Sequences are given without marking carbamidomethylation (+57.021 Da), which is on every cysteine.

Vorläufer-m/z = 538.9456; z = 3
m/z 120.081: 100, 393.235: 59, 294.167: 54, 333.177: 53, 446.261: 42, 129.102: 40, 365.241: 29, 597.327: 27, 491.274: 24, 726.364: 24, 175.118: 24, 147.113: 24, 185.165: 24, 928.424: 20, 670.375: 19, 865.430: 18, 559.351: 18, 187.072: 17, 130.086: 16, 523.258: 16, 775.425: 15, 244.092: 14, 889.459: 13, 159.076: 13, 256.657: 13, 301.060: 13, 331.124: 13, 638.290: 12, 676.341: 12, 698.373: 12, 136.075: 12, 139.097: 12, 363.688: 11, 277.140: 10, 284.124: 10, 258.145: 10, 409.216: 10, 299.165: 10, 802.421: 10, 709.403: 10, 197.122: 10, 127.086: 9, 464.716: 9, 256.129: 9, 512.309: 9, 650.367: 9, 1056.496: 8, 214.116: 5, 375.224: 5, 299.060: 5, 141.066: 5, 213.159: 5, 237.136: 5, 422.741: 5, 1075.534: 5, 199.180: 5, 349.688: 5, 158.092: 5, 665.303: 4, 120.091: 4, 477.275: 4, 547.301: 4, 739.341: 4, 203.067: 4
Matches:
1) RHVFGESDQLIGEK	high
Calculated mass: 1613.8162 Da | Precursor error: -0.7 ppm | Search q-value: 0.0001 | Measured neutral mass: 1613.815 Da
Labelled peaks: {"Imm-F": 120.081, "y1-18": 129.102, "y1-17": 130.086, "y1": 147.113, "int(GE-28)": 159.076, "int(GE)": 187.072, "b3^2+": 197.122, "int(SD)": 203.067, "int(HV)": 237.136, "int(DQ)": 244.092, "y2-18": 258.145, "b2-17": 277.140, "b2": 294.167, "b5^2+": 299.165, "int(SDQ)": 331.124, "y3": 333.177, "b6^2+": 363.688, "a3": 365.241, "b3-18": 375.224, "b3": 393.235, "y4": 446.261, "b8^2+": 464.716, "y5": 559.351, "b5": 597.327, "y6-17": 670.375, "a6": 698.373, "b6": 726.364, "y7": 802.421, "y8": 889.459, "b8": 928.424, "b9": 1056.496, "y10": 1075.534}

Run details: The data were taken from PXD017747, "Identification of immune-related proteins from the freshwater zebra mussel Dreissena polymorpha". In terms of species, the sample is from Dreissena polymorpha. Digestion: trypsin. Tandem mass spectra were obtained on Q Exactive HF.